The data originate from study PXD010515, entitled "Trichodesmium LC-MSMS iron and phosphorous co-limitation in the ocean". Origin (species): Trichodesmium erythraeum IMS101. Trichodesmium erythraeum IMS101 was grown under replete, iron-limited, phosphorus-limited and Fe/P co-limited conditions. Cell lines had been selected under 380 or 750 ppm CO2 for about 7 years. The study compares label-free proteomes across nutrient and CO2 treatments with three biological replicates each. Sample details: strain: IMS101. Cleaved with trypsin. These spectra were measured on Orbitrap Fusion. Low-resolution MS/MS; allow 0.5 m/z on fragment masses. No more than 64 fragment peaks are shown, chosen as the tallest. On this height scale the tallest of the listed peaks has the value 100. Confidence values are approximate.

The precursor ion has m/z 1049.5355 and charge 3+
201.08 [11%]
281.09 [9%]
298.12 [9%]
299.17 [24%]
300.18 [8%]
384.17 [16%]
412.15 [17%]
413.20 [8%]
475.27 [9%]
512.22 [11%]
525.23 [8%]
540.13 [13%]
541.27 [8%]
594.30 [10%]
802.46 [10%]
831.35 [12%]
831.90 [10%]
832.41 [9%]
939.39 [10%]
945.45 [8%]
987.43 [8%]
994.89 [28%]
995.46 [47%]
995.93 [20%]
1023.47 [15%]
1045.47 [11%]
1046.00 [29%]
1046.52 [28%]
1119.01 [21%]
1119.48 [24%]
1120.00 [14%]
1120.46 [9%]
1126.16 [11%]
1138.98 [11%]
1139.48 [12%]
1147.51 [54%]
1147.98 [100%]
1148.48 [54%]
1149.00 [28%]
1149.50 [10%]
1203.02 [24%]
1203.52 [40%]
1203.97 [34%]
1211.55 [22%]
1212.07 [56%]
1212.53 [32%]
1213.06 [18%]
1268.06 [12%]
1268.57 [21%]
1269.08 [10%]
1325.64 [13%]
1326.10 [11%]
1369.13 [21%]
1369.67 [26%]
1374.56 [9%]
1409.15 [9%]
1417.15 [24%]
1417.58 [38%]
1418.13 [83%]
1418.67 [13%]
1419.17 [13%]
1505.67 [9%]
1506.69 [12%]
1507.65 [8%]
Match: LSIPSNLQGFTPTERPWGSFTILEEGNR
Reliability: firm, 99%
Alternatives: none
PTMs: none; Calculated monoisotopic mass: 3145.5833 Da; Backbone bonds with an ion: 14 of 27; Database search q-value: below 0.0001; Neutral mass: 3145.585 Da; Order not fixed by the main ion series: L1-S2, P12-E14, P16-S19, F20-E24, E25-R28
Interpreted peaks: {"201.08": "b2", "475.27": "y4", "540.13": "y9(2+)", "594.30": "b6-H2O", "831.35": "y14(2+)", "945.45": "y25(3+)", "995.46": "y17(2+)", "1046.00": "y18(2+)", "1119.48": "y19(2+)", "1147.98": "y20(2+)", "1148.48": "y10-NH3", "1212.07": "y21(2+)", "1268.57": "y22(2+)", "1325.64": "y23(2+)", "1369.13": "y24(2+)", "1417.58": "y25(2+)", "1505.67": "y13"}